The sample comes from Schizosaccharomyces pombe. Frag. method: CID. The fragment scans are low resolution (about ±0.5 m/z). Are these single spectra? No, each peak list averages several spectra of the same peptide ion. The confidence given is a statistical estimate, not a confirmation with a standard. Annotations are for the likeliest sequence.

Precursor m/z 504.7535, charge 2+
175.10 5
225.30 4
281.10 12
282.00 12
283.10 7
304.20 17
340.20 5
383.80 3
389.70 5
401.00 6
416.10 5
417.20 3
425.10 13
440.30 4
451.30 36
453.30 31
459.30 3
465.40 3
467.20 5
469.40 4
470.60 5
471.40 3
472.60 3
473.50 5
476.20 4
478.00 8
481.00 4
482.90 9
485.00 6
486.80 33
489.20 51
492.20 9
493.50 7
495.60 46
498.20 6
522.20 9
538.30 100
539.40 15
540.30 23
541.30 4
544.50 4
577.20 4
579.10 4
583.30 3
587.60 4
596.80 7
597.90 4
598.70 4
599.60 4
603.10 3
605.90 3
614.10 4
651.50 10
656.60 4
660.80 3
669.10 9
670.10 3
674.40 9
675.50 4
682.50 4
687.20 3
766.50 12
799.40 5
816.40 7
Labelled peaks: y1 = 175.10, y2 = 304.20, y3 = 451.30, y4 = 538.30, y5 = 651.50, y6 = 766.50, b3-H2O = 340.20, b4-H2O = 453.30, b5-H2O = 540.30, b7-H2O = 816.40, p-H2O++ = 495.60, y4 iso1 = 539.40, b5-H2O iso1 = 541.30
Candidate peptides:
#1 ELDLSFER 0.99
Molecular formula: C44H69N11O16 | Share of listed intensity explained: 47% | Bond coverage: 6 of 7 | Source protein: Uncharacterized protein C2C4.10c (SPAC2C4.10c, O14043) | Residues: 22-29 | Order taken from the database: E1-L2